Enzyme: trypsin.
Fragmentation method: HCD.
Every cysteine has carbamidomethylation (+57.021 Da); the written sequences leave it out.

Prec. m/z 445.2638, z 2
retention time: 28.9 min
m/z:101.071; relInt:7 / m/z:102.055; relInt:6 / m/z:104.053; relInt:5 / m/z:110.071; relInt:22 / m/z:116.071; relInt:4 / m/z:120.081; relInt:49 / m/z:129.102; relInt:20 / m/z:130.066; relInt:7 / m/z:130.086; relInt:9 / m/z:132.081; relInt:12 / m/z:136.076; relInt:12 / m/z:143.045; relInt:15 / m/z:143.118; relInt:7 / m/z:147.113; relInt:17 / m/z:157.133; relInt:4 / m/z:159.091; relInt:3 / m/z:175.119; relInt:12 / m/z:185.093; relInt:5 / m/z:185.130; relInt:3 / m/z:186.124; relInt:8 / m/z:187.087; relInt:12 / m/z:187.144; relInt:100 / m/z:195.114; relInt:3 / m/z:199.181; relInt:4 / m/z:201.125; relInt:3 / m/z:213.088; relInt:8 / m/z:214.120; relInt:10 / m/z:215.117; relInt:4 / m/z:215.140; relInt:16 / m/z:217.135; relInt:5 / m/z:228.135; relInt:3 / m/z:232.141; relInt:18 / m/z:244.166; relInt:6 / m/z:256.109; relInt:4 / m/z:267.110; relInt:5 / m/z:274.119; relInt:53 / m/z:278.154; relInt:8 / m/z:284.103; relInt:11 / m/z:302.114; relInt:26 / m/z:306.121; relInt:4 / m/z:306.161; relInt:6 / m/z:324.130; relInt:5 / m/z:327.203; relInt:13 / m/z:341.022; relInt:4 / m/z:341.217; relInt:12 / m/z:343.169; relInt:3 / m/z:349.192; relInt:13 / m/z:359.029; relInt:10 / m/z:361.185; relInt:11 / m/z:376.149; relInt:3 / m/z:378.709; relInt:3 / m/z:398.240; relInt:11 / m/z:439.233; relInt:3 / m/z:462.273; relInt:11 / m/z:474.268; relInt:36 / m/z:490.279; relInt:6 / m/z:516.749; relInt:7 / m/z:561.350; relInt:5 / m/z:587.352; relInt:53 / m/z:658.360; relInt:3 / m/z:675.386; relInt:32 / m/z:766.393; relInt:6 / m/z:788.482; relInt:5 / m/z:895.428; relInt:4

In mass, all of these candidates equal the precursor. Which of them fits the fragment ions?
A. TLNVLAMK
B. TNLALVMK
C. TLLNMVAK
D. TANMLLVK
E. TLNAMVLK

(A)
Ion matches (b and y): 8 for A, 4 for B, 4 for C, 2 for D and 5 for E.

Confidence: 99%
Matched peaks: y1 = 147.113 | y2 = 278.154 | y3 = 349.192 | y4 = 462.273 | y5 = 561.350 | y6 = 675.386 | y7 = 788.482 | b2 = 215.140 | y1-H2O = 129.102 | y1-NH3 = 130.086 | y6-NH3 = 658.360 | a2 = 187.144 | int(LNV) = 327.203 | int(NVLA) = 398.240 | immonium M = 104.053